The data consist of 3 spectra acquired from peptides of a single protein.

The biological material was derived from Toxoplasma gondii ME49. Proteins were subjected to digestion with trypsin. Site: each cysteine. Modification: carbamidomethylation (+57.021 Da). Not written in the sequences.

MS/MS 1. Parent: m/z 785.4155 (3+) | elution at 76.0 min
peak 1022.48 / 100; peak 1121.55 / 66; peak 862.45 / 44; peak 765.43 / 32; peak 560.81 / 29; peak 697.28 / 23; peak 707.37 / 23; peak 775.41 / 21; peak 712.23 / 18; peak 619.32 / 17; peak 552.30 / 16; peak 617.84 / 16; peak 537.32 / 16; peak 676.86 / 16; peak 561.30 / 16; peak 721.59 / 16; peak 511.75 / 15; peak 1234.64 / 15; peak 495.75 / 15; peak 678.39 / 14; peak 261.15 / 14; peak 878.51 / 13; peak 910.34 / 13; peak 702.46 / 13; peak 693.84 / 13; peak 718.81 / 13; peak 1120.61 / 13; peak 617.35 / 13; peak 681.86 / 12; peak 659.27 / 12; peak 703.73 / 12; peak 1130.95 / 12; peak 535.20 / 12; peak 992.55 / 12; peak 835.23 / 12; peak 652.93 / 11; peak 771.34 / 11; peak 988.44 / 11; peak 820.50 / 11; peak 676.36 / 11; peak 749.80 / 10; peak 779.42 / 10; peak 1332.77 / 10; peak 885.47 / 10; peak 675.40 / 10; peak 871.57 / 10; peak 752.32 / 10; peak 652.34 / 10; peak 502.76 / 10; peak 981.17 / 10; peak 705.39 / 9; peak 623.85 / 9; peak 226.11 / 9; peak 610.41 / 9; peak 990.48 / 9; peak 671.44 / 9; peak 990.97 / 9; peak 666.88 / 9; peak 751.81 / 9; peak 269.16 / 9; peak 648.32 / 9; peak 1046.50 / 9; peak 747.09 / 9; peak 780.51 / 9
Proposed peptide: VIHSSQILNQLVCSGVMEAIR (high)
Matched peaks: 1022.48 y9, 1121.55 y10, 862.45 y8, 765.43 b7, 560.81 b10++, 775.41 y7, 619.32 y5, 552.30 b10-NH3++, 1234.64 y11, 878.51 b8, 1120.61 b10, 617.35 b11++, 681.86 y12++, 992.55 b9, 779.42 prec-H2O+++, 1332.77 b12, 652.34 b6, 666.88 b12++

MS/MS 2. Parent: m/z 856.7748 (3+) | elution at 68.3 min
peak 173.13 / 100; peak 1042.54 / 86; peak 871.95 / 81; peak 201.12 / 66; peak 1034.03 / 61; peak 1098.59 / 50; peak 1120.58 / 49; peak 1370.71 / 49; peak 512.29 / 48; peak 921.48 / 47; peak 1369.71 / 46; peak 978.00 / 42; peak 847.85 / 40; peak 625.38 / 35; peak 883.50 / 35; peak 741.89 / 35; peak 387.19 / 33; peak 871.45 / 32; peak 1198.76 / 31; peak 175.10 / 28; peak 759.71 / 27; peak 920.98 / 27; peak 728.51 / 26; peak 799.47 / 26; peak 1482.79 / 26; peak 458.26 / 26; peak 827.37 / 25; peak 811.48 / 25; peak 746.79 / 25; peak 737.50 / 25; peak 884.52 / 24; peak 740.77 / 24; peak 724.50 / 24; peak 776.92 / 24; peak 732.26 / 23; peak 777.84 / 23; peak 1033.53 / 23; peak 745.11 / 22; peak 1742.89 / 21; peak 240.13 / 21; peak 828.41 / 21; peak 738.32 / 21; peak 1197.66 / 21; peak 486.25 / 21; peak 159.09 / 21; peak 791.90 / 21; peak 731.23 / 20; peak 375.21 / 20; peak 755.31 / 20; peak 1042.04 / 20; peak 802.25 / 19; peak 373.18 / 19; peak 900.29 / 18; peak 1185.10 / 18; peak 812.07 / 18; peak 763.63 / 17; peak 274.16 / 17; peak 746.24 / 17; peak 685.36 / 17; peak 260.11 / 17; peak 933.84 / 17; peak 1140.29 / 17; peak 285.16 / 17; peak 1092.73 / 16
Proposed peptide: SLEGVQNVCVLGDVSEASVLHTVR (high)
Matched peaks: 173.13 a2, 201.12 b2, 1098.59 y10, 1370.71 y13 M+1, 512.29 y4, 921.48 y17++ M+1, 1369.71 y13, 978.00 y18++, 625.38 y5, 741.89 y14++, 387.19 b4, 871.45 y16++, 920.98 y17++, 1482.79 y14, 811.48 y7, 1197.66 y11, 1042.04 y19++, 685.36 y13++, 285.16 internal-GVQ

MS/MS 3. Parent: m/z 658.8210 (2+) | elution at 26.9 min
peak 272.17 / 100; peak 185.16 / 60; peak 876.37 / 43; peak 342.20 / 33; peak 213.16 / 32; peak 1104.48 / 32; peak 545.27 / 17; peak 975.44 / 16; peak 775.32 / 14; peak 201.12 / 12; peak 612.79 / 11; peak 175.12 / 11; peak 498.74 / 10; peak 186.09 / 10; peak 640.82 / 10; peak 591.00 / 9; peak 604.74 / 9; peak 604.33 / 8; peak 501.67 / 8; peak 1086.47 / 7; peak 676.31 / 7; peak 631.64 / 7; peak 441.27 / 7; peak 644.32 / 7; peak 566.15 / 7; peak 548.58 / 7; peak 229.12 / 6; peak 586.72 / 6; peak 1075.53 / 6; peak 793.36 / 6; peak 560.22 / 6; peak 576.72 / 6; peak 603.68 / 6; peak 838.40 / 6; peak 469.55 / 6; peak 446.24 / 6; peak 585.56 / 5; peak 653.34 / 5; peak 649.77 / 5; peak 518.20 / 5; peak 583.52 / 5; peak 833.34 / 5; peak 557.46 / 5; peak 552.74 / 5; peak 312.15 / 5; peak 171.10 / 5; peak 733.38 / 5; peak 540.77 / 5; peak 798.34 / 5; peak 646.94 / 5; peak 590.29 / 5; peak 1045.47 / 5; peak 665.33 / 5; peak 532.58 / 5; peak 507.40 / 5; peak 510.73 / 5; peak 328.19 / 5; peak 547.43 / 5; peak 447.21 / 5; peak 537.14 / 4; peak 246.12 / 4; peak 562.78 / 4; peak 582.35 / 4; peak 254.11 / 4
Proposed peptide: LVEVTDDGTDPR (high)
Matched peaks: 272.17 y2, 185.16 a2, 876.37 y8, 342.20 b3, 213.16 b2, 1104.48 y10, 975.44 y9, 775.32 y7, 175.12 y1, 1086.47 y10-H2O, 441.27 b4, 1045.47 b10, 328.19 internal-VEV

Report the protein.
Myosin G (TGME49_314780, A0A125YV37).